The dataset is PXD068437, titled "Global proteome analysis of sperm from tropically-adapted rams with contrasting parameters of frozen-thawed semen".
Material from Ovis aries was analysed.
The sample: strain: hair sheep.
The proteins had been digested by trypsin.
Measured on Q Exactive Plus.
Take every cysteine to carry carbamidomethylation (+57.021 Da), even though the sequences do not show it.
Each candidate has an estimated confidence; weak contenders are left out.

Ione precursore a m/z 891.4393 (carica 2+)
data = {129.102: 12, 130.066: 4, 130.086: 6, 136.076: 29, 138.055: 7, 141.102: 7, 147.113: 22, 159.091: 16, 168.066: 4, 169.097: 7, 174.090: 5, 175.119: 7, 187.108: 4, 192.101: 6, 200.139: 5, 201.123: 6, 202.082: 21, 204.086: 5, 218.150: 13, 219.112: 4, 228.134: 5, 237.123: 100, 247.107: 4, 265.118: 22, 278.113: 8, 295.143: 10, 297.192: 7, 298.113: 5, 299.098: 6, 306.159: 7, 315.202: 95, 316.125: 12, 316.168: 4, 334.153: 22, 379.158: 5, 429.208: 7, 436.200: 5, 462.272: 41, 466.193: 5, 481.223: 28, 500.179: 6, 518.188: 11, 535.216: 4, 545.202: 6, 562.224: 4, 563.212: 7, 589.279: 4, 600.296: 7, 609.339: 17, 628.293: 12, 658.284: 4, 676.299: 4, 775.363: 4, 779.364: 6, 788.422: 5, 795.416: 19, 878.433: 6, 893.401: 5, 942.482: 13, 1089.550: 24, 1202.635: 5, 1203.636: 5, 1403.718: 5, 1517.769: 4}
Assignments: 129.102 y1-H2O; 130.086 y1-NH3; 136.076 Imm-Y; 141.102 int PA-CO; 147.113 y1; 159.091 Imm-W; 169.097 int PA; 200.139 y2-H2O; 201.123 y2-NH3; 202.082 int NS; 218.150 y2; 228.134 int NI; 237.123 a2; 247.107 b2-H2O; 265.118 b2; 278.113 int YN; 295.143 int FF; 297.192 y3-H2O; 298.113 int NSN-H2O; 306.159 int FW-CO; 315.202 y3; 316.125 int NSN; 316.168 int FPA; 334.153 int FW; 379.158 b3; 429.208 int NSNI; 462.272 y4; 466.193 b4; 481.223 int FFW; 562.224 b5-H2O; 563.212 b5-NH3; 609.339 y5; 628.293 int FFWF; 676.299 b6-NH3; 795.416 y6; 942.482 y7; 1089.550 y8; 1202.635 y9; 1203.636 y9 13C; 1403.718 y11; 1517.769 y12
Candidates, best first:
- TYNSNIFFWFFPAK, probability 0.99
Molecular formula: C91H116N18O20 | Calculated mass: 1780.8613 Da | Precursor mass error: +1.5 ppm | Matched intensity: 84% | Backbone bonds with an ion: 12 of 13 | Order taken from the database: T1-Y2